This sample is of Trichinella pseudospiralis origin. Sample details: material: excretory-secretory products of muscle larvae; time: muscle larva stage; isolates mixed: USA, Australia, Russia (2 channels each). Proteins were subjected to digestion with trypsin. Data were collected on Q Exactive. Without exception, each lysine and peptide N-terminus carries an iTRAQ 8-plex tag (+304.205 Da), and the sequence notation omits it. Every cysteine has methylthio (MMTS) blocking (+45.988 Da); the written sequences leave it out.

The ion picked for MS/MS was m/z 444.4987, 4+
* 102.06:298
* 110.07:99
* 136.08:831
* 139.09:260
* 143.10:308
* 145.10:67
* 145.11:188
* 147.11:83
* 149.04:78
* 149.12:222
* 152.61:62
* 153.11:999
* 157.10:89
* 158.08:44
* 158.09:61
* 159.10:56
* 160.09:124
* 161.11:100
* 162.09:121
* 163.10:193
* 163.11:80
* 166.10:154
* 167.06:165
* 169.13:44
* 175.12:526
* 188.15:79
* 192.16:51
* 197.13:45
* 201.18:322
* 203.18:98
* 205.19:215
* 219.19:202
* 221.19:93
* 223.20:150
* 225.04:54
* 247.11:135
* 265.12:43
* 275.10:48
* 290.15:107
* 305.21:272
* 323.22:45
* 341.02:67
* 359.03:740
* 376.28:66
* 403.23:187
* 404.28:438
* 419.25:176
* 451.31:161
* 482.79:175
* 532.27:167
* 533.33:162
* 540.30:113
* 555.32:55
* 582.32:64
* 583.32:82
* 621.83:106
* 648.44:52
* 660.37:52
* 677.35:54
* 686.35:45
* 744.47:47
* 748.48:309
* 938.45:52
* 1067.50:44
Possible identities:
1. VEYDKELDR: 99%
Modifications: only the fixed ones; Molecular formula: C64[13C]14H127N19[15N]2O25; Source protein: Snake venom 5'-nucleotidase (Nt5e, A0A0V1JN66); Location: 285-293; Species: Trichinella pseudospiralis; Neutral mass: 1773.966 Da; Residues the ladder does not order: none
Assignments:
Imm-E: 102.06
Imm-Y: 136.08
y1-NH3+: 158.09
y1+: 175.12
y2+: 290.15
a1+: 376.28
y3+: 403.23
b1+: 404.28
y5++: 482.79
y4+: 532.27
b2+: 533.33
y6++: 540.30
y7++: 621.83
y8-H2O++: 677.35
y8++: 686.35